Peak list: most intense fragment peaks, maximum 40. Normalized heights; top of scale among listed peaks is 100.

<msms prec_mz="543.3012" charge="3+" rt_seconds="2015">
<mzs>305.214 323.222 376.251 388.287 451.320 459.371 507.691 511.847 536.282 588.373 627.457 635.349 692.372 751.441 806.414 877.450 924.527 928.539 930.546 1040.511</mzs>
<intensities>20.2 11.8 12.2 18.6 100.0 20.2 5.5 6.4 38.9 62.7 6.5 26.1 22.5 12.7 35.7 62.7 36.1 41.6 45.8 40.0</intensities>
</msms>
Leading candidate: [TMTpro]-AC[Carbamidomethyl]VGNAYHK[TMTpro] [near certain, 99%]
Calculated monoisotopic mass: 1626.8797 Da
Matched intensity: 69%
Protein: Nuclear pore complex protein Nup50 (NUP50, Q9UKX7)
Measured neutral mass: 1626.882 Da
Matched peaks:
y1	451.320
y2	588.373
b6	877.450
b7	1040.511
b2	536.282
b5	806.414
b3	635.349
b4	692.372
cleaved tag	305.214
y3	751.441
b1	376.251

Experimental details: Source species: Homo sapiens. The study asks how cancer-associated fibroblasts make EML4-ALK-driven non-small cell lung cancer cells resistant to ALK kinase inhibitors. Cell-type-specific labelling with amino acid precursors (CTAP) was combined with TMTpro 16-plex expression proteomics to compare cancer cells in monoculture and in coculture with fibroblasts, treated with vehicle (DMSO) or an ALK inhibitor, with 4 replicates each. All runs here are high-pH fractions of one multiplexed pool. Experimental condition: run type: fraction series; extract: whole proteome (no phospho-enrichment); tmt channels: vehicle (DMSO) or ALK inhibitor (AL1), monoculture or coculture with fibroblasts, 4 replicates each; fraction: 18. Digestion was done with trypsin. Mass spectrometer used: Q Exactive.